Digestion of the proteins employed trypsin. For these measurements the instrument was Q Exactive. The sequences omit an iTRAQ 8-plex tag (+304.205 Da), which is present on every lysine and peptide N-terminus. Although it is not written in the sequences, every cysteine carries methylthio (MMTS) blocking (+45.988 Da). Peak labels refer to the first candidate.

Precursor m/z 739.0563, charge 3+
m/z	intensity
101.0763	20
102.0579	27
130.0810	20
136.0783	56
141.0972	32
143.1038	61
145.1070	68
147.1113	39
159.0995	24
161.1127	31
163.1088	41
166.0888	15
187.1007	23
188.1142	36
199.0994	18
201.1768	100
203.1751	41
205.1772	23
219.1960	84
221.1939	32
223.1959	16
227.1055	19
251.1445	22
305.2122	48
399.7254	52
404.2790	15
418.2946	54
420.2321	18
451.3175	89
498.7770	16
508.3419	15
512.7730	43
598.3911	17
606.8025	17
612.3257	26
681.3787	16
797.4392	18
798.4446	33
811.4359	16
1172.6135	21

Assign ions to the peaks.
* 451.32 = y1+ +K
* 598.39 = y2+ +F
* 418.29 = b1+ +I
* 798.44 = b4+ +HEN
* 399.73 = b4++
* 512.77 = b6++ +PE
* 606.80 = b8++ +MG
* 420.23 = y4-NH3++
* 305.21 = whole tag

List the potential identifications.
IHENPEMGFEEFK - 90%